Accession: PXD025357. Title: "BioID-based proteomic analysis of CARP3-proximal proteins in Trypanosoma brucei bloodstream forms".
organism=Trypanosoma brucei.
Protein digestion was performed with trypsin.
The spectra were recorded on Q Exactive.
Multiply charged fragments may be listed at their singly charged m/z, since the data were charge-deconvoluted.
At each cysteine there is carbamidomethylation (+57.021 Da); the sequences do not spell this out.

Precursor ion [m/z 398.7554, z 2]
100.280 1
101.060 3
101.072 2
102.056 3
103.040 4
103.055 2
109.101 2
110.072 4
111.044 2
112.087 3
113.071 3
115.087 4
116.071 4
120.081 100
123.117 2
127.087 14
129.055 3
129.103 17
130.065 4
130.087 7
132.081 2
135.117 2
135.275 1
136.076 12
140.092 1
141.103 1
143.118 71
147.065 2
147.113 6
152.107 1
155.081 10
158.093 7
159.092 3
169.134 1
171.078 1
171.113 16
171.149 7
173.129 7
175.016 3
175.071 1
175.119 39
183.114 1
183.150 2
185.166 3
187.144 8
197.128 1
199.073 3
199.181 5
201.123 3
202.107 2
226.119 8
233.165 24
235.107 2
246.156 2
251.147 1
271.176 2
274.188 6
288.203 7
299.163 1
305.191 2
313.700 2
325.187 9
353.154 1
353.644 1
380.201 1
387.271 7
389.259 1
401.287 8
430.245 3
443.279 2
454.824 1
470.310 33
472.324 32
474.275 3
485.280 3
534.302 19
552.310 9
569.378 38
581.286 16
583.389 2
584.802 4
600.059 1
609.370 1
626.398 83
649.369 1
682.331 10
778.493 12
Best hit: GIGPALLR
Estimated confidence: confident, 99%
Formula: C36H65N11O9 | Theoretical neutral mass: 795.4967 Da | Precursor error: -0.5 ppm | Matched intensity: 46% | Bonds covered: 6 of 7 | Precursor neutral mass: 795.496 Da
Labelled peaks: 175.119 is y1; 288.203 is y2; 401.287 is y3; 472.324 is y4; 569.378 is y5; 626.398 is y6; 313.700 is y6++; 171.113 is b2; 325.187 is b4; 158.093 is y1-NH3; 271.176 is y2-NH3; 609.370 is y6-NH3; 305.191 is y6-NH3++; 143.118 is a2; 127.087 is GP-CO internal; 155.081 is GP internal; 226.119 is GPA internal; 112.087 is imm. R-NH3